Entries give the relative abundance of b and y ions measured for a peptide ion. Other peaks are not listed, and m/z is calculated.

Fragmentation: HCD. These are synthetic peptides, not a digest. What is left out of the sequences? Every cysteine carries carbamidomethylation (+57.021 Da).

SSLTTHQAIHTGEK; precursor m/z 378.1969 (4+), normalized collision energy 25
147.1128 14 y1
167.0921 1 y3²⁺
175.0713 37 b2
276.1554 1 y2
286.1454 16 y5²⁺
333.1768 12 y3
340.8456 18 y9³⁺
342.6874 3 y6²⁺
374.5281 24 y10³⁺
378.2060 14 y7²⁺
408.2107 63 y11³⁺
434.2245 51 y4
442.2352 7 y8²⁺
445.9054 72 y12³⁺
474.9160 23 y13³⁺
510.7647 66 y9²⁺
561.2885 51 y10²⁺
571.2834 24 y5
611.8124 100 y11²⁺
617.8124 1 b12²⁺
668.3544 4 y12²⁺
684.3675 7 y6
755.4046 17 y7
883.4632 17 y8
1020.5221 1 y9

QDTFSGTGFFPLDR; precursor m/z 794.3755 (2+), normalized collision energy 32
175.1190 55 y1
244.0928 42 b2
290.1459 8 y2
345.1405 29 b3
403.2299 5 y3
492.2089 4 b4
500.2827 100 y4
579.2409 6 b5
636.2624 1 b6
647.3511 40 y5
794.4196 21 y6
851.4410 57 y7
941.4000 1 b9
952.4887 25 y8
1009.5101 71 y9
1088.4684 1 b10
1096.5422 84 y10
1243.6106 30 y11
1344.6583 24 y12
1459.6852 6 y13

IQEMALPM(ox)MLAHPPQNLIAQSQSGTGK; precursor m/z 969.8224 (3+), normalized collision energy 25
147.1128 3 y1
204.1343 2 y2
225.1214 16 y5²⁺
242.1499 72 b2
362.2034 3 y4
371.1925 39 b3
449.2354 5 y5
502.2330 9 b4
573.2701 29 b5
577.2940 2 y6
664.3260 9 y7
686.3542 26 b6
763.4021 20 y15²⁺
792.3846 5 y8
831.9315 8 y16²⁺
863.4218 10 y9
867.4501 4 y17²⁺
923.9921 5 y18²⁺
976.5058 5 y10
989.5124 3 y19²⁺
1063.0300 4 y20²⁺
1111.5564 100 y21²⁺
1168.0985 22 y22²⁺
1203.6171 17 y23²⁺
1203.6328 17 y12
1269.1373 13 y24²⁺
1302.1426 14 b24²⁺
1333.6586 31 y25²⁺
1382.6630 4 b12
1428.7441 3 y14
1525.7969 16 y15
1662.8558 2 y16

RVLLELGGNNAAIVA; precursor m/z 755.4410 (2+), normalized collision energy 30
189.1234 14 y2
256.1768 1 b2
302.2074 2 y3
369.2609 2 b3
476.7823 2 b9²⁺
482.3449 3 b4
533.8038 38 b10²⁺
569.3224 100 b11²⁺
604.8409 19 b12²⁺
611.3875 8 b5
661.3830 2 b13²⁺
724.4716 8 b6
781.4930 2 b7
838.5145 1 b8
952.5574 5 b9
1066.6003 3 b10
1137.6375 7 b11
1208.6746 46 b12
1321.7587 14 b13

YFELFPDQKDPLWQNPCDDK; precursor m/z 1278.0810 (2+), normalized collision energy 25
262.1397 18 y2
311.1390 22 b2
440.1816 35 b3
553.2657 40 b4
634.2501 76 y5
700.3341 53 b5
748.2930 48 y6
822.3777 14 y13²⁺
876.3516 20 y7
912.4138 31 b7
928.4176 68 y15²⁺
1001.9518 51 y16²⁺
1058.4939 32 y17²⁺
1062.4309 36 y8
1123.0151 11 y18²⁺
1147.5148 35 b18²⁺
1205.0282 18 b19²⁺
1272.5677 100 y10
1283.5942 77 b10
1387.5947 31 y11
1493.7311 16 b12
1643.7483 28 y13
1679.8104 19 b13
1855.8279 60 y15
1921.9119 16 b15

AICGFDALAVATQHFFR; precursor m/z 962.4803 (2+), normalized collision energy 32
175.1190 7 y1
185.1284 6 b2
322.1874 10 y2
345.1591 15 b3
402.1806 9 b4
469.2558 13 y3
538.7855 1 y9²⁺
549.2490 5 b5
595.3275 1 y10²⁺
606.3147 21 y4
630.8460 3 y11²⁺
664.2759 16 b6
688.3595 5 y12²⁺
734.3733 13 y5
735.3130 30 b7
761.8937 2 y13²⁺
790.4044 6 y14²⁺
835.4210 35 y6
848.3971 9 b8
870.4197 28 y15²⁺
906.4581 86 y7
919.4342 10 b9
926.9618 2 y16²⁺
1005.5265 64 y8
1018.5026 5 b10
1076.5636 100 y9
1089.5398 1 b11
1189.6477 46 y10
1260.6848 30 y11
1375.7117 28 y12
1522.7802 5 y13
1579.8016 11 y14
1602.7733 1 b15
1739.8323 2 y15